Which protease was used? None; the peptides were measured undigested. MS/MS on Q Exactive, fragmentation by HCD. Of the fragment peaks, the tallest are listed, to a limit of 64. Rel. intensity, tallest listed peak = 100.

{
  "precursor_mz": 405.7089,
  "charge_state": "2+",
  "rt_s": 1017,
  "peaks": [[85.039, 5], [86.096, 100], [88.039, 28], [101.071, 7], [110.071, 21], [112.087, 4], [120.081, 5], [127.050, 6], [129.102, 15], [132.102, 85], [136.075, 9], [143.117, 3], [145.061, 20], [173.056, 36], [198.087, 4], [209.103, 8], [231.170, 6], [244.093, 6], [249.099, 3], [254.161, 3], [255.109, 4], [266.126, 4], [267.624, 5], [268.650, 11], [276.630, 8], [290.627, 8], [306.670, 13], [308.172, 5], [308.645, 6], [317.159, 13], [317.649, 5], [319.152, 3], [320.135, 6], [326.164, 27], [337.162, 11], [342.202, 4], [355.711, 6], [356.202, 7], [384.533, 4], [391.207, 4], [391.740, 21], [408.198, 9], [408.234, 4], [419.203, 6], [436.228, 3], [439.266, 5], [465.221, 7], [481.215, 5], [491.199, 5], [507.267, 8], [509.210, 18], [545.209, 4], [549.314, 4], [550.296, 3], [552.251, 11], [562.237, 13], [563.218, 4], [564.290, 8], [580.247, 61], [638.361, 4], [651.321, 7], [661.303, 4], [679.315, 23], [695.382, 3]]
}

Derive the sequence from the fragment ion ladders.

The neutral mass is 809.403 Da for the 2+ precursor at m/z 405.7089.

We read the y series from the C-terminus, starting from water plus a proton (19.018):
y1 132.102: +113.084 = L/I
y2 231.170: +99.068 = V
y4 439.266: +208.096 = a gap, perhaps A + H
y6 638.361: +199.095 = a gap, perhaps A + Q
y7 695.382: +57.021 = G
From the last y ion to the intact peptide (MH+): 115.03 = D

b series from the N-terminal end, starting value H+ (1.007):
b2 173.056: +172.049 = a gap, perhaps D + G
b3 244.093: +71.037 = A
b5 509.210: +265.117 = a gap, perhaps H + Q
b6 580.247: +71.037 = A
b7 679.315: +99.068 = V
From the last b ion up to MH+ less water: 113.08 = L/I

b 244.093 plus y 439.266 differs from the neutral mass plus two protons by 128.06 = Q
b 509.210 plus y 439.266 differs from the neutral mass plus two protons by 137.06 = H

With a calculated mass of 809.403 Da, DGAQHAVL is the matched peptide. The mass differences alone cannot distinguish L from I.

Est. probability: 0.99
Assigned peaks: 132.102 -> y1+ | 231.170 -> y2+ | 439.266 -> y4+ | 638.361 -> y6+ | 695.382 -> y7+ | 173.056 -> b2+ | 244.093 -> b3+ | 509.210 -> b5+ | 255.109 -> b5++ | 580.247 -> b6+ | 290.627 -> b6++ | 679.315 -> b7+ | 550.296 -> y5-NH3+ | 491.199 -> b5-H2O+ | 562.237 -> b6-H2O+ | 563.218 -> b6-NH3+ | 661.303 -> b7-H2O+ | 88.039 -> a1+ | 145.061 -> a2+ | 481.215 -> a5+ | 552.251 -> a6+ | 651.321 -> a7+ | 209.103 -> int. HA | 266.126 -> int. QH | 308.172 -> int. HAV | 337.162 -> int. AQH | 408.198 -> int. AQHA | 436.228 -> int. QHAV | 86.096 -> imm L/I | 101.071 -> imm Q | 110.071 -> imm H